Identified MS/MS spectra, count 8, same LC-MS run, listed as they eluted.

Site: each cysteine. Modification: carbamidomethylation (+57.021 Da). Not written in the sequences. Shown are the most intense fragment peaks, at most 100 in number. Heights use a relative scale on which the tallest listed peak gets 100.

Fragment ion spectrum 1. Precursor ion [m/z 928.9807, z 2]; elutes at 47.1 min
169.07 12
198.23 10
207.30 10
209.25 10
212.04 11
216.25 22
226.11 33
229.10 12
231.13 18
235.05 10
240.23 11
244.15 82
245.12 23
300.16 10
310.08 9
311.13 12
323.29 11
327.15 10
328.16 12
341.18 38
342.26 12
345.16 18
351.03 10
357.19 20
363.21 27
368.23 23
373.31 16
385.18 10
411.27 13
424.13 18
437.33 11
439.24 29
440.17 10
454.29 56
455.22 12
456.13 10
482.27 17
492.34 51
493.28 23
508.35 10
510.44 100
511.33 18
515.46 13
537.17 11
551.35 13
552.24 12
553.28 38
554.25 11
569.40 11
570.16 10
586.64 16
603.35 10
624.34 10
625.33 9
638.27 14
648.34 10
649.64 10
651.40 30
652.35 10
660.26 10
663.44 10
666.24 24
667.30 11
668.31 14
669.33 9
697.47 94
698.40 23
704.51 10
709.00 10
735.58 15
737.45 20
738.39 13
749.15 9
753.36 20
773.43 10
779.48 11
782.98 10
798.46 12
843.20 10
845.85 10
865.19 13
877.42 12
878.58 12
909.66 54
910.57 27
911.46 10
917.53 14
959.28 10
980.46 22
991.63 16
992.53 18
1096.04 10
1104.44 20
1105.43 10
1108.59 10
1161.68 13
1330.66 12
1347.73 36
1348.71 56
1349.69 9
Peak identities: a2 207.30, y2-18 226.11, b2 235.05, y2 244.15, b3-18 345.16, y3 357.19, b3 363.21, a4 482.27, b4-18 492.34, b4 510.44, b4 isotope 511.33, b6-18 660.26, y6 697.47, y6 isotope 698.40, b8 877.42, y8 909.66, y8 isotope 910.57, y9 980.46, y10 1108.59, y13 1347.73
Putative IDs:
#1 FSKFPAAQAPDPNEIPK | 99%
Mods: none; Monoisotopic mass: 1855.9468 Da; Precursor error: -0.0 ppm; Matched intensity: 36%; Bond coverage: 9 of 16

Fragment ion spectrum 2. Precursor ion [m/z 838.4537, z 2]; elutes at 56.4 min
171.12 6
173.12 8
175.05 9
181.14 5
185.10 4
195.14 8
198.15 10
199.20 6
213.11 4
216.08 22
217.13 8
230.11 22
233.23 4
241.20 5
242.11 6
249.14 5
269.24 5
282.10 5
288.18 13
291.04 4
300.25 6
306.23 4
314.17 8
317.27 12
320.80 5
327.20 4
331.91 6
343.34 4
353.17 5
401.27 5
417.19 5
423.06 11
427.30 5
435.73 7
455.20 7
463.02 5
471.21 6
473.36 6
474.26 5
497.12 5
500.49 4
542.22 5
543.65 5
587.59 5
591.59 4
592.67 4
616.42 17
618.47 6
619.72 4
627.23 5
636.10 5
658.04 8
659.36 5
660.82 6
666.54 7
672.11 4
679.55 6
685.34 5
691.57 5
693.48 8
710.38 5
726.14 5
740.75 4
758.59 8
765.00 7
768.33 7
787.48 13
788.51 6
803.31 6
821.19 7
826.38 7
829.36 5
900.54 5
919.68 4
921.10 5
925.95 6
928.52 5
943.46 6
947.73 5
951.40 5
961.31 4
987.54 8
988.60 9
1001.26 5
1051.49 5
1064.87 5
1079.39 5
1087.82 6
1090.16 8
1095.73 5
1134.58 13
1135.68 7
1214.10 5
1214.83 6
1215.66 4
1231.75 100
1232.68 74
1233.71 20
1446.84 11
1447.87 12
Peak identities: y1 175.05, b2-17 213.11, b2 230.11, y2 288.18, b3-17 300.25, b3 317.27, b4-18 427.30, b5 542.22, y10(2+) 616.42, y5 659.36, y6 787.48, y6 isotope 788.51, y7 900.54, y8 987.54, y9 1134.58, y9 isotope 1135.68, y10 1231.75, y10 isotope 1232.68, y12 1446.84
Putative IDs:
#1 TQSKPFSIQELELR | 99%
Mods: none; Monoisotopic mass: 1674.8941 Da; Precursor error: -0.7 ppm; Matched intensity: 40%; Bond coverage: 10 of 13

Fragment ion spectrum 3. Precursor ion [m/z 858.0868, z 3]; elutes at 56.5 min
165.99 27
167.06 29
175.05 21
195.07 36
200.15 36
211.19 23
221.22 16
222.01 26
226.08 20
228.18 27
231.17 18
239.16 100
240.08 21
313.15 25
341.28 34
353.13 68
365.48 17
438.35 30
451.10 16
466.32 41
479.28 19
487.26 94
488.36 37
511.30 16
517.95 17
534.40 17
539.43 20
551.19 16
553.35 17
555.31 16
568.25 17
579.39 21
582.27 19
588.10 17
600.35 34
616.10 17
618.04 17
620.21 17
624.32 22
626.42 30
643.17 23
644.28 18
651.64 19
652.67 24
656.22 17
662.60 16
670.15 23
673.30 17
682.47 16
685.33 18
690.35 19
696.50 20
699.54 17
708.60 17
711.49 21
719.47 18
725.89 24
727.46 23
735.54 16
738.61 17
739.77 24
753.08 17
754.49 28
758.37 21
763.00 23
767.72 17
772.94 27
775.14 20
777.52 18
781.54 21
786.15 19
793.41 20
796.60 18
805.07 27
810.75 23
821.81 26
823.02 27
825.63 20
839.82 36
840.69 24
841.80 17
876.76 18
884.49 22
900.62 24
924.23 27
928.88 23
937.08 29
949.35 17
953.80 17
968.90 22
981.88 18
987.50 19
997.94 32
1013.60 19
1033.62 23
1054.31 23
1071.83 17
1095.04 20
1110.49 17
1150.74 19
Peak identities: y2-18 228.18, b2 239.16, b3 353.13, b4 466.32, y5 487.26, y5 isotope 488.36, b5 579.39, y6 600.35, y11(2+) 626.42, y8 884.49, y17(2+) 997.94, y9 1013.60, y19(2+) 1110.49
Putative IDs:
#1 THNILFSTDYETHEFHLPSGVK | 99%
Mods: none; Monoisotopic mass: 2571.2394 Da; Precursor error: -0.3 ppm; Matched intensity: 23%; Bond coverage: 9 of 21

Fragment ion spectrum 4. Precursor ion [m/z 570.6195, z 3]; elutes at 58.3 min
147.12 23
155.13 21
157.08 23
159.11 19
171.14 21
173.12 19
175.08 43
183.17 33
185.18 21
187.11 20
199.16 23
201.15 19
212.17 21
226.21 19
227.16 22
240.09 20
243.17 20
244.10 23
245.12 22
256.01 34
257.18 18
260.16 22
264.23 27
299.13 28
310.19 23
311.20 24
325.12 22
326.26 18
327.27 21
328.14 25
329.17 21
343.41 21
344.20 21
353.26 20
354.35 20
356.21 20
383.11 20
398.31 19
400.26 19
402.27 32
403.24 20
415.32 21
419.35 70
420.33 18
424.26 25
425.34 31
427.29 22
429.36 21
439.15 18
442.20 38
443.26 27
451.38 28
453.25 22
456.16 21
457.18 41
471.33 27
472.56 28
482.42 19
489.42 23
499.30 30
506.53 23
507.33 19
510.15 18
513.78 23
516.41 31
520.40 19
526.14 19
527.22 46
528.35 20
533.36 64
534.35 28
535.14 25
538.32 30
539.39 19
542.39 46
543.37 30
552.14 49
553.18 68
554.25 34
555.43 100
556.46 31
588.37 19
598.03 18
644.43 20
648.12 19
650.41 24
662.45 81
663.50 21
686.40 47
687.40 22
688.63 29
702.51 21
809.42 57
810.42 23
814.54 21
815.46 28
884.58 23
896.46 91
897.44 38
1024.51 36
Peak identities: y1 175.08, b3-18 310.19, b3-17 311.20, b3 328.14, y3 419.35, y3 isotope 420.33, b4-18 424.26, b4 442.20, b8(2+) 451.38, y4 533.36, y4 isotope 534.35, b5 555.43, b5 isotope 556.46, y5 662.45, y5 isotope 663.50, b6 686.40, b6 isotope 687.40, y6 809.42, y6 isotope 810.42, b7 814.54, y7 896.46, y7 isotope 897.44, y8 1024.51
Putative IDs:
#1 KAQNIMQSFENPFR | 99%
Mods: none; Monoisotopic mass: 1708.8355 Da; Precursor error: +0.7 ppm; Matched intensity: 34%; Bond coverage: 10 of 13

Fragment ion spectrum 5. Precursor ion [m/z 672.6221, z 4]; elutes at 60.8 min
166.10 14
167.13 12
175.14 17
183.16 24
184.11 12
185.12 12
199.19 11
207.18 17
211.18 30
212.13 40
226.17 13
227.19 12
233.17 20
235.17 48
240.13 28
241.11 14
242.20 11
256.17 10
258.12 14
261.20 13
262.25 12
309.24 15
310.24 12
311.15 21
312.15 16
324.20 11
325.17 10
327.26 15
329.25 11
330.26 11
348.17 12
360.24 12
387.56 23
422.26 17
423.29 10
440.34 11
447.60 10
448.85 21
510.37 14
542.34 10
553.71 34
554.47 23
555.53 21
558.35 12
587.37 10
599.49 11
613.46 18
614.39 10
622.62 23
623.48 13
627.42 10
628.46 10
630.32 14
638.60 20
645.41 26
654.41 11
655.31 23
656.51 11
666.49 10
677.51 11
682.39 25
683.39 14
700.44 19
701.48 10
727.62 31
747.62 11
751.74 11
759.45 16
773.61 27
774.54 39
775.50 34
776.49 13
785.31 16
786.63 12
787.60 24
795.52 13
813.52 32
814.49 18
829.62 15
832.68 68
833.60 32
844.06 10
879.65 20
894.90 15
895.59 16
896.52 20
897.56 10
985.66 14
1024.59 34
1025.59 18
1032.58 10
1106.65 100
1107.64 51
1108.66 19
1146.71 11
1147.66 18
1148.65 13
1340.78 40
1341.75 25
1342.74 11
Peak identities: y1 175.14, a2 183.16, b2 211.18, b5 542.34, y5 630.32, b7-18 682.39, b7-18 isotope 683.39, b7 700.44, b7 isotope 701.48, y12(2+) 727.62, y6 759.45, b8-18 795.52, b8 813.52, b8 isotope 814.49, y14(2+) 832.68, y7 896.52, y7 isotope 897.56, b10 1024.59, b10 isotope 1025.59, y9 1106.65, y9 isotope 1107.64, y11 1340.78, y11 isotope 1341.75
Putative IDs:
#1 IPYPAGTLPNPLLPHPLHENEVLR | 99%
Mods: none; Monoisotopic mass: 2686.4595 Da; Precursor error: -0.1 ppm; Matched intensity: 34%; Bond coverage: 12 of 23

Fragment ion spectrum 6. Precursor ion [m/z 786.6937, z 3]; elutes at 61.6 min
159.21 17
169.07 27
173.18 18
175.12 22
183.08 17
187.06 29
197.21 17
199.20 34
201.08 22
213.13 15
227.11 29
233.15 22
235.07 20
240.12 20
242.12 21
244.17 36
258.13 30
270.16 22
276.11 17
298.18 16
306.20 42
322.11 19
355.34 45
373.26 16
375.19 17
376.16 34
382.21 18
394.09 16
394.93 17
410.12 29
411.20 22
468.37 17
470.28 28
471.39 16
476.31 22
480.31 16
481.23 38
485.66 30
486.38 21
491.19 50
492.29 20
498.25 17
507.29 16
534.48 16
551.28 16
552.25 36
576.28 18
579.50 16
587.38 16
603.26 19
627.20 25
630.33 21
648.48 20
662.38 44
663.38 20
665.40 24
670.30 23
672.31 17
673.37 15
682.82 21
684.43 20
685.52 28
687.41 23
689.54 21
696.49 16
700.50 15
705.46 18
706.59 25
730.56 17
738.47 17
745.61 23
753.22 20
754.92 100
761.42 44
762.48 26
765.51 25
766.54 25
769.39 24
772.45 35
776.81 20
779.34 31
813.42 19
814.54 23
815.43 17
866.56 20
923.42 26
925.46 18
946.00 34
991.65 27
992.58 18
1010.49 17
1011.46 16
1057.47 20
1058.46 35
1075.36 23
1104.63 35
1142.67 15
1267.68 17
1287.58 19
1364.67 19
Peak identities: y2-18 258.13, y2 276.11, y3 375.19, a3 382.21, b3 410.12, y4 476.31, b4 481.23, b5 552.25, y5-18 587.38, y6 662.38, y6 isotope 663.38, b6 665.40, y12(2+) 682.82, b12(2+) 685.52, y7 761.42, y7 isotope 762.48, y10 1104.63, y11 1267.68, y12 1364.67
Putative IDs:
#1 DFM(ox)AALEAEPYDDIVGETVEK | 99%
Mods: oxidation on M3; Monoisotopic mass: 2357.0621 Da; Precursor error: -1.2 ppm; Matched intensity: 21%; Bond coverage: 13 of 20

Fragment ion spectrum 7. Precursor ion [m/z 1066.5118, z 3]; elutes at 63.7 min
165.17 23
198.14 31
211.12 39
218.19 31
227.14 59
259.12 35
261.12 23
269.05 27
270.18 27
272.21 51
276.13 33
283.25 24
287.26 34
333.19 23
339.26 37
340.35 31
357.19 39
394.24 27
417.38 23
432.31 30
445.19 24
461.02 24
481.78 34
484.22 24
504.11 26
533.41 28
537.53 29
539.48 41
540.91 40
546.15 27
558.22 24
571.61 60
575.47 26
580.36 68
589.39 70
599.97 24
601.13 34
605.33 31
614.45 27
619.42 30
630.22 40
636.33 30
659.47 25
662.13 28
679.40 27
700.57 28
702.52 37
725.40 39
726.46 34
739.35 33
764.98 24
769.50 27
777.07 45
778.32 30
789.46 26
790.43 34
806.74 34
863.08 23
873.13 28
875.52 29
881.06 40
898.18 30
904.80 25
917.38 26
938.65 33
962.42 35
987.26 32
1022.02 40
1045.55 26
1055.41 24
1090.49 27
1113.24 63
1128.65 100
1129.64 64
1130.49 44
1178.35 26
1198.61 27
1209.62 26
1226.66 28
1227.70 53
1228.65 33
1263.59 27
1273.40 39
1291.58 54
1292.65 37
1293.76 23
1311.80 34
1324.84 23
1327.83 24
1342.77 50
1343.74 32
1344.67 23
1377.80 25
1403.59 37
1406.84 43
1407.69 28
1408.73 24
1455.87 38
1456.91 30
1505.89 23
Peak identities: y2 272.21, b8(2+) 481.78, b4-17 484.22, b9(2+) 546.15, y5 589.39, b5 630.22, b12(2+) 702.52, y7 789.46, y15(2+) 898.18, b8 962.42, b9 1090.49, y10 1128.65, y10 isotope 1129.64, y11 1291.58, y11 isotope 1292.65, b23-18(2+) 1324.84, b12 1403.59, y12 1406.84, y12 isotope 1407.69
Putative IDs:
#1 QRDTEM(ox)GQQSLLFQIDYPEIAEGIM(ox)PR | 99%
Mods: oxidation on M6 and oxidation on M25; Monoisotopic mass: 3196.5169 Da; Precursor error: -1.0 ppm; Matched intensity: 23%; Bond coverage: 10 of 26

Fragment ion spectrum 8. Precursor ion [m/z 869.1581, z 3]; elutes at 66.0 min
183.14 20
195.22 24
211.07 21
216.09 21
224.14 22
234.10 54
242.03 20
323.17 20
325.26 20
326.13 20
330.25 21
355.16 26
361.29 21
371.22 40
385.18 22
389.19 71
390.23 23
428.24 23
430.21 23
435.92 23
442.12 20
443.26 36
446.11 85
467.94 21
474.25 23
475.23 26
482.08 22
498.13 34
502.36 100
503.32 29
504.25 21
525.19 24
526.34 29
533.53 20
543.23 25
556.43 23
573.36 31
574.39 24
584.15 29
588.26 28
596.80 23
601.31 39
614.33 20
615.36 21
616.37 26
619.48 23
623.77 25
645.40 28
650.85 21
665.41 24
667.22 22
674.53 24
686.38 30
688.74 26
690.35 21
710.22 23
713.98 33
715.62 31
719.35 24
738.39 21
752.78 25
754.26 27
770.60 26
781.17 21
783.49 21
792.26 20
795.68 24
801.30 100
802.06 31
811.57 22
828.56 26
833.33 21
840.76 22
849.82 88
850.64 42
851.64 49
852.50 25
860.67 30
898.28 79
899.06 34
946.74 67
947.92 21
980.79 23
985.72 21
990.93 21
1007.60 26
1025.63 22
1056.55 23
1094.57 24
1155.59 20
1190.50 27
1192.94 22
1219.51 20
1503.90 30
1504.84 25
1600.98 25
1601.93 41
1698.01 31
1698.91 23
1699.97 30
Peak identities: y2-18 216.09, y2 234.10, b4-18 323.17, y4-18 428.24, y4 446.11, y14(3+) 502.36, b6 601.31, y6 674.53, y14(2+) 752.78, a8 783.49, y15(2+) 801.30, b8 811.57, y16(2+) 849.82, y17(2+) 898.28, y18(2+) 946.74, y14 1503.90, y14 isotope 1504.84, y15 1600.98, y16 1698.01, y16 isotope 1698.91
Putative IDs:
#1 VPGSFLLPPPPPVARPVPLPMPDSK | 90%
Mods: none; Monoisotopic mass: 2604.4502 Da; Precursor error: +0.9 ppm; Matched intensity: 30%; Bond coverage: 9 of 24

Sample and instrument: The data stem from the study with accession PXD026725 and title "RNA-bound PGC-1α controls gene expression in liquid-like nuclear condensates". Biological source: Mus musculus. The study asks how the C-terminal domain of the transcriptional coactivator PGC-1α binds RNA and assembles protein complexes in muscle cells. Recombinant His-tagged PGC-1α CTD was used to pull down interacting proteins from C2C12 myotube nuclear extracts, with or without RNase treatment, against no-bait controls; TMT proteomics was also performed. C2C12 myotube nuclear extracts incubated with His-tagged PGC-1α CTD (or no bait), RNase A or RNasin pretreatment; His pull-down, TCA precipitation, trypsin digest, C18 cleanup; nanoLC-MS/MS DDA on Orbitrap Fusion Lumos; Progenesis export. The proteins were cleaved with trypsin. The fragment scans are low resolution (about ±0.5 m/z).